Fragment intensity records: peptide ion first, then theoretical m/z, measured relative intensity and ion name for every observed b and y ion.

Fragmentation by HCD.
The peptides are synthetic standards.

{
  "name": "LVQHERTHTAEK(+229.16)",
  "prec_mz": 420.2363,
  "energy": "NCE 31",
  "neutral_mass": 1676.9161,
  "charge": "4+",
  "data": [[213.160, 16, "b2"], [376.276, 52, "y1"], [407.735, 6, "y5++"], [446.576, 42, "y9+++"], [489.262, 27, "y10+++"], [501.267, 18, "b8++"], [505.318, 100, "y2"], [522.285, 72, "y11+++"], [536.309, 18, "y7++"], [576.355, 62, "y3"], [600.830, 44, "y8++"], [669.360, 92, "y9++"], [677.403, 33, "y4"], [733.389, 8, "y10++"]]
}

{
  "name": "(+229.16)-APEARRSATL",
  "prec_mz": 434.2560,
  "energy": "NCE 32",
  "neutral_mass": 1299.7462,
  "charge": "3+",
  "data": [[132.102, 10, "y1"], [233.150, 5, "y2"], [301.207, 15, "b1"], [304.187, 3, "y3"], [387.733, 100, "y7++"], [391.219, 2, "y4"], [398.260, 2, "b2"], [500.780, 6, "y9++"], [527.303, 61, "b3"], [547.320, 3, "y5"], [598.340, 2, "b4"]]
}

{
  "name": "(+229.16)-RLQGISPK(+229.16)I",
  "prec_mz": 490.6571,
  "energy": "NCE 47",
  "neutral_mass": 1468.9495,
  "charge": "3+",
  "data": [[132.102, 10, "y1"], [193.639, 43, "b1++"], [250.181, 10, "b2++"], [293.710, 15, "y3++"], [314.211, 32, "b3++"], [337.226, 1, "y4++"], [342.721, 77, "b4++"], [386.271, 100, "b1"], [399.263, 22, "b5++"], [442.779, 30, "b6++"], [489.360, 89, "y2"], [491.306, 11, "b7++"], [499.355, 67, "b2"], [586.413, 90, "y3"], [627.414, 15, "b3"], [673.445, 49, "y4"], [684.435, 43, "b4"], [786.529, 2, "y5"], [797.519, 11, "b5"], [843.550, 5, "y6"], [884.552, 12, "b6"], [981.604, 7, "b7"]]
}

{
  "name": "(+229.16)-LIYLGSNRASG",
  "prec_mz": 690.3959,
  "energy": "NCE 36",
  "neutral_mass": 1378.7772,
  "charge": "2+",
  "data": [[163.071, 8, "y2"], [234.108, 3, "y3"], [343.254, 100, "b1"], [390.210, 4, "y4"], [456.338, 63, "b2"], [504.252, 4, "y5"], [573.845, 30, "b8++"], [591.284, 5, "y6"], [609.364, 7, "b9++"], [619.402, 51, "b3"], [648.306, 29, "y7"], [732.486, 31, "b4"], [761.390, 28, "y8"], [789.507, 17, "b5"], [876.539, 12, "b6"], [924.453, 57, "y9"], [990.582, 7, "b7"], [1037.537, 54, "y10"]]
}